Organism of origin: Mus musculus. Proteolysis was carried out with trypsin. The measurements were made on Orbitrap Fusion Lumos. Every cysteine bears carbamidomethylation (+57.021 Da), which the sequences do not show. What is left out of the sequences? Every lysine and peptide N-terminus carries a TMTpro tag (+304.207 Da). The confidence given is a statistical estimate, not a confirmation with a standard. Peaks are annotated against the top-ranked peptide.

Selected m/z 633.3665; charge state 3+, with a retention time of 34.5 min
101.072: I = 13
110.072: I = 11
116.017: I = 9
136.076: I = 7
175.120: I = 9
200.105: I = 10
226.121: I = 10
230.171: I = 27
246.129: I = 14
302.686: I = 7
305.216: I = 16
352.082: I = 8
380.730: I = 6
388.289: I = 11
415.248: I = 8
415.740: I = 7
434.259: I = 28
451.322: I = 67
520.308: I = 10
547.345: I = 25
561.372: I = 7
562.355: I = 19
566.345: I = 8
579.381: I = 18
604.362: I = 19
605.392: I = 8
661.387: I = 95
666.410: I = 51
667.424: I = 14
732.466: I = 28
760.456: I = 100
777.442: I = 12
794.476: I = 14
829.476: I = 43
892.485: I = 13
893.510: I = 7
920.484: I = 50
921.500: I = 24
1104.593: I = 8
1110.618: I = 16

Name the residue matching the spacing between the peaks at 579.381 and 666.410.
The peaks are 87.029 apart, matching serine (S) with residue mass 87.032.

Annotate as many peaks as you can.
y1 451.322 | y2 579.381 | y3 666.410 | y4 794.476 | b1 434.259 | b2 547.345 | b3 604.362 | b4 661.387 | b5 760.456 | b6 920.484 | b8 1104.593 | y2-H2O 561.372 | y2-NH3 562.355 | y4-NH3 777.442 | a5 732.466 | int AQ 200.105 | imm(Q) 101.072 | whole tag 305.216

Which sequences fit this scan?
EIGGVCIAQSQK
Confidence in the match: highly likely, 90%
Lower-ranked matches: none close